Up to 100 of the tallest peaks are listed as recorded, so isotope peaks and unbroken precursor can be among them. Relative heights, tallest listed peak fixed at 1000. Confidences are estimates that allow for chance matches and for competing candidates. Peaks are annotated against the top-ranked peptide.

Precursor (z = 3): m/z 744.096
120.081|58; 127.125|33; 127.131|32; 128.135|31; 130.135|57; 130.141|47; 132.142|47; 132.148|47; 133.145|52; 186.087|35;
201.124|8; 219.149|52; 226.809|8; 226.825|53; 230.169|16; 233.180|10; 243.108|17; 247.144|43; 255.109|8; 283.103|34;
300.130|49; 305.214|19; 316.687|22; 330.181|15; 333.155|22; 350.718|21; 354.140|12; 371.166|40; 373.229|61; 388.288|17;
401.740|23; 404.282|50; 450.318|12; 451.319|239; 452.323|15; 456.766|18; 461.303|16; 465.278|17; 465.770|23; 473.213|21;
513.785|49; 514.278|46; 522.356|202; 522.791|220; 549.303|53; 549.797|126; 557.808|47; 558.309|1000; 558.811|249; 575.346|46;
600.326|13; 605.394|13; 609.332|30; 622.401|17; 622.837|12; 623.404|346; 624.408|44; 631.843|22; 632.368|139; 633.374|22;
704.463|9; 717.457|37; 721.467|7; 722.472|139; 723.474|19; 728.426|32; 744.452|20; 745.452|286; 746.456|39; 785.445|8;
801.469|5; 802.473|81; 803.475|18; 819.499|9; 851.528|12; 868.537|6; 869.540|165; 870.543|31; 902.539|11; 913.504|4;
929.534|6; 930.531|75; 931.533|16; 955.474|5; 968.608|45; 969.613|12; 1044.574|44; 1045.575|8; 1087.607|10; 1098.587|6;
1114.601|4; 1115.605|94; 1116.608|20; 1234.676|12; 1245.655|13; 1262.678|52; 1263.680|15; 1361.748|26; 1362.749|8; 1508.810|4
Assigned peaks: y1 (451.32), y2 (522.36), y3 (623.40), y4 (722.47), y5 (869.54), y6 (968.61), b1 (404.28), b2 (461.30), b3 (575.35), b4 (632.37), b6 (802.47), b7 (930.53), b8 (1044.57), b9 (1115.61), b10 (1262.68), b11 (1361.75), b12 (1508.81), y3-H2O (605.39), y4-H2O (704.46), y5-H2O (851.53), b5-NH3 (728.43), b6-NH3 (785.45), b7-NH3 (913.50), b9-NH3 (1098.59), b10-NH3 (1245.66), a7 (902.54), int(GQ) (186.09), int(VT) (201.12), int(FV-CO) (219.15), int(QN) (243.11), int(FV) (247.14), int(GQN) (300.13), int(NAF) (333.16), int(GQNA) (371.17), imm. F (120.08), intact tag (305.21), reporter ion (127.13), reporter ion (127.13), reporter ion (128.14), reporter ion (130.14), reporter ion (130.14), reporter ion (132.14), reporter ion (132.15), reporter ion (133.15), y1 iso1 (452.32), y3 iso1 (624.41), b4 iso1 (633.37), y4 iso1 (723.47), b6 iso1 (803.48), y5 iso1 (870.54), b7 iso1 (931.53), y6 iso1 (969.61), b8 iso1 (1045.58), b9 iso1 (1116.61), b10 iso1 (1263.68), b11 iso1 (1362.75)
Best candidate: (+304.21)-VGNGIGQNAFVFVTAK(+304.21), high, 99%
PTMs: a TMTpro tag on the N-terminus and a TMTpro tag on K16 | Formula: C90[13C]14H166N22[15N]4O27 | Bonds covered: 14 of 15 | Protein match: Molybdopterin oxidoreductase, iron-sulfur binding subunit (hmoA, Q6MML9) | Organism: Bdellovibrio bacteriovorus

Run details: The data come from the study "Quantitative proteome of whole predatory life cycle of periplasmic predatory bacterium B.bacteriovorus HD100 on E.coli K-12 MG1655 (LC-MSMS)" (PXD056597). The sample was obtained from Bdellovibrio bacteriovorus HD100. For digestion, trypsin was used. MS/MS acquired on Orbitrap Fusion Lumos.